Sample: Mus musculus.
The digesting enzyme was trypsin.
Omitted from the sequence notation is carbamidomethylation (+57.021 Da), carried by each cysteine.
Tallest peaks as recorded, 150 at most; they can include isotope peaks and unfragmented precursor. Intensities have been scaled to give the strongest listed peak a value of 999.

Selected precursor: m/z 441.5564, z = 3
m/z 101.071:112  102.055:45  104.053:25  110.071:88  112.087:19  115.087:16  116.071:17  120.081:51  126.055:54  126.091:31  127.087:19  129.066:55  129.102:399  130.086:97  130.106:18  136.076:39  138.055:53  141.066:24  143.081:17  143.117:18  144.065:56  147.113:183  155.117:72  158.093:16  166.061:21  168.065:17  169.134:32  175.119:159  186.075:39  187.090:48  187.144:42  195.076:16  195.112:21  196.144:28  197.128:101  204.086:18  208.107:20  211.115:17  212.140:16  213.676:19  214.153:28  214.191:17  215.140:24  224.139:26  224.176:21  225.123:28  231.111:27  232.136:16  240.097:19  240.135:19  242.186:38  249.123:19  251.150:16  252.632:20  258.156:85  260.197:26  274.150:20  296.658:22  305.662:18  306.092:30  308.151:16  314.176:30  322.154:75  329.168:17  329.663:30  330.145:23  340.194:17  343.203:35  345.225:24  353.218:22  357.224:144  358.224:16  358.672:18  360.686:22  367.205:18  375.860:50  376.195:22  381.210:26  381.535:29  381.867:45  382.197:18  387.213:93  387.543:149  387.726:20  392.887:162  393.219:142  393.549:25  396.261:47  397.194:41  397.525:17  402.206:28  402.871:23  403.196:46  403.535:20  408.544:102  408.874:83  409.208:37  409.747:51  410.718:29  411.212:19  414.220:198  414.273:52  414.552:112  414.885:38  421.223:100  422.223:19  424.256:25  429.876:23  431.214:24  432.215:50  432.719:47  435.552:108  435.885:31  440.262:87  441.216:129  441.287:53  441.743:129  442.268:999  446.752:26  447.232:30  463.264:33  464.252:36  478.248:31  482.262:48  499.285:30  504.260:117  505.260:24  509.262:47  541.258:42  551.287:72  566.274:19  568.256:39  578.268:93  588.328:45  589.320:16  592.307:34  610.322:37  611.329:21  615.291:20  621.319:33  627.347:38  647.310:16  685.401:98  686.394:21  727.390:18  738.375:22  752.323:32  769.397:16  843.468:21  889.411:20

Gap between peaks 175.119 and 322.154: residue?
The step is 147.035; methionine (M) with oxidation has residue mass 147.035 and matches it.

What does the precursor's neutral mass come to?
1321.647 Da. Working: subtract the proton mass 1.00728 from the m/z, then multiply by 3.

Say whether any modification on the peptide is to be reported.
Yes; oxidation on M7 and oxidation on M9.

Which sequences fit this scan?
QLKEQQM[+15.9949]VM[+15.9949]R, 99%

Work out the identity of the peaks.
101.071	a1
102.055	imm. E
104.053	imm. M
112.087	imm. R-NH3
158.093	y1-NH3
175.119	y1
211.115	y3++
214.153	a2
224.139	b2-H2O
225.123	b2-NH3
258.156	y2-CH4SO
305.662	b5-NH3++
314.176	b5++
322.154	y2
353.218	b3-NH3
357.224	y3-CH4SO
358.224	y3-CH4SO isotope
421.223	y3
422.223	y3 isotope
435.552	parent-H2O+++
435.885	parent-H2O+++ isotope
482.262	b4-NH3
499.285	b4
504.260	y4-CH4SO
505.260	y4-CH4SO isotope
509.262	y8-CH4SO++
541.258	y8++
568.256	y4
610.322	b5-NH3
611.329	b5-NH3 isotope
627.347	b5
738.375	b6-NH3
889.411	y7-CH4SO

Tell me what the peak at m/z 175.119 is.
m/z 175.119 is y1: the last residue (R), charge 1+.

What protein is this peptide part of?
Protein transport protein Sec61 subunit alpha isoform 2 (Sec61a2, Q9JLR1), residues 393 to 402 (other genes whose proteins hold it: 1).